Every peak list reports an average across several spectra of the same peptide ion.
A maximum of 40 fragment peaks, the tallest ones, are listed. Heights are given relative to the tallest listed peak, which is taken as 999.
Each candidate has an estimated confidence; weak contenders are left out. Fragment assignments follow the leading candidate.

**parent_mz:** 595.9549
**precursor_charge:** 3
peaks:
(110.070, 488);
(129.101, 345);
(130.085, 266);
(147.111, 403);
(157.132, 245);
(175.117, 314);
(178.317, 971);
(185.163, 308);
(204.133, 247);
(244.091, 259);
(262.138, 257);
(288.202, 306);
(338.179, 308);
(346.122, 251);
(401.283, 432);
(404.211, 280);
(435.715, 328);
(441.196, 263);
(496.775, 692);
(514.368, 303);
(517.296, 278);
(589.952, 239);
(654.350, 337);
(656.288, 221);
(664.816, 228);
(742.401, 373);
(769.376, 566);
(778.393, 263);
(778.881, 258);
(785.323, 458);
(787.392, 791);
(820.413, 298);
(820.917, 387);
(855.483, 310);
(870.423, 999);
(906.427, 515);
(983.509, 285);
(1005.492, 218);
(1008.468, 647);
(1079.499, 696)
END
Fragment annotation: 147.111 y1 | 204.133 y2 | 404.211 y4 | 517.296 y5 | 654.350 y6 | 769.376 y7 | 870.423 y8 | 435.715 y8(2+) | 983.509 y9 | 664.816 y12(2+) | 244.091 b2 | 129.101 y1-H2O | 130.085 y1-NH3 | 441.196 b4-NH3 | 656.288 b6-H2O | 785.323 b7-H2O | 589.952 parent-H2O(3+) | 346.122 int(SEE) | 110.070 imm(H)
Matches:
1) QDLTSEEITN(+0.98)HIEAGK (secure, 99%)
Mods: deamidation on N10
Molecular formula: C74H120N20O31
Matched intensity: 43%
Bonds covered: 10 of 15
From protein: Recombination-associated protein RdgC (rdgC, P36767)
Location: 212-227
Organism: Escherichia coli
Stretches of unproven order: Q1-D2, L3-T4, S5-E7, E13-A14

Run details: Taxonomy: Escherichia coli. Ion dissociation was performed by HCD.